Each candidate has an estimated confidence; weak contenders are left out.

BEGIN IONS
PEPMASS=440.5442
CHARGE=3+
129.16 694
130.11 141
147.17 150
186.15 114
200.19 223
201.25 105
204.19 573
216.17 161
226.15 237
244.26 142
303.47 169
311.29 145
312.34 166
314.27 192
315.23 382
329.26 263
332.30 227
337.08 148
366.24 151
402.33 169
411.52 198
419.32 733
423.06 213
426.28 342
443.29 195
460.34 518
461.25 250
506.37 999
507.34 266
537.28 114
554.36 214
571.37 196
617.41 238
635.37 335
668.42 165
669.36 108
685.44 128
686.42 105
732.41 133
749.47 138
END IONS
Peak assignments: 506.37 = y_5 | 419.32 = y_4 | 129.16 = y_1-H2O | 204.19 = y_2 | 315.23 = y_3-NH3 | 426.28 = b_4-NH3 | 635.37 = y_6 | 507.34 = y_5 M+1 | 329.26 = b_3 | 332.30 = y_3 | 200.19 = b_2 | 554.36 = b_5-NH3 | 571.37 = b_5 | 443.29 = b_4 | 314.27 = y_3-H2O | 147.17 = y_1 | 311.29 = b_3-H2O | 749.47 = y_7 | 732.41 = y_7-NH3 | 685.44 = b_6 | 186.15 = y_2-H2O
Putative peptide: KAENQNESSQGK
Match probability: 0.99
Modified residues: none
Molecular formula: C51H86N18O23
Monoisotopic mass: 1318.6113 Da
Precursor mass error: -0.4 ppm
Explained intensity: 65%
Cleavages seen: 10 of 11
Protein: Serine/threonine-protein kinase tousled-like 1 (TLK1, Q9UKI8)
Precursor neutral mass: 1318.611 Da

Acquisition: Taxonomy: Homo sapiens. The sample: strain: HEK293T; material: cells; treatment: tandem affinity purification with SFB-TLK1 bait; extract: streptavidin and S-protein affinity purified complexes. The sample was digested using trypsin. Spectra from Orbitrap Fusion Lumos. Fragment masses are of low resolution, good to about 0.5 m/z.